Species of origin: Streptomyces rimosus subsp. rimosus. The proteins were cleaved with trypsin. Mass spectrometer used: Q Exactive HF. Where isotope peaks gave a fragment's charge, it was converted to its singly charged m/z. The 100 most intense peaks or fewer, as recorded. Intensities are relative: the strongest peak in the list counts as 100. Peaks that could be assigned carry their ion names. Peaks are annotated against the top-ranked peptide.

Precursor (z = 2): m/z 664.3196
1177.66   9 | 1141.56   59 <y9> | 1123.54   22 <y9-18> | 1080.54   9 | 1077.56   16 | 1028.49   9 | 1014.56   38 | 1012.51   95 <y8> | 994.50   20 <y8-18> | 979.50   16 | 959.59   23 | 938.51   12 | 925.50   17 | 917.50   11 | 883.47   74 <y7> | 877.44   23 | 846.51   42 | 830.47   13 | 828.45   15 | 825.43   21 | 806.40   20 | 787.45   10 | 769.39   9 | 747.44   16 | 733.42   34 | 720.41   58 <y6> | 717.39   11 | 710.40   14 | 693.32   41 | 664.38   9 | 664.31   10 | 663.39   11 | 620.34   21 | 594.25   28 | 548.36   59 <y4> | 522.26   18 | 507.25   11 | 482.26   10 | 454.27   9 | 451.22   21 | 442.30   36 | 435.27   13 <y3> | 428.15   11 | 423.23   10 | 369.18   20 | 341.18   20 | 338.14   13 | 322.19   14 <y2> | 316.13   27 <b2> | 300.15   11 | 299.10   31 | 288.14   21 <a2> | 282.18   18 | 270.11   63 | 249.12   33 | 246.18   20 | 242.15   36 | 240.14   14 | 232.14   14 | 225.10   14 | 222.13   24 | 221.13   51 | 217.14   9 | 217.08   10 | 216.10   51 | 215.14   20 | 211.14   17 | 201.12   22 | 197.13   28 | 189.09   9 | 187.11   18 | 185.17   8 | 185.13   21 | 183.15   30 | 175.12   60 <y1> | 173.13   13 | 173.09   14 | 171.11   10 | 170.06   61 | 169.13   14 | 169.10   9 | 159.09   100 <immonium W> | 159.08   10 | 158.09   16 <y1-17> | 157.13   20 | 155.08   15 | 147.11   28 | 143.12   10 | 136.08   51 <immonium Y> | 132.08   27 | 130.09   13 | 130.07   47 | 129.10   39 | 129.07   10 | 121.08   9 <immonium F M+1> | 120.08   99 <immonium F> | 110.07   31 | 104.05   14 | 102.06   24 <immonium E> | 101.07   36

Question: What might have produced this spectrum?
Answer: WEEYGDLLFR [99%]

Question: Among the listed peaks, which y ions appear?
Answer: y1, y2, y3, y4, y6, y7, y8 and y9.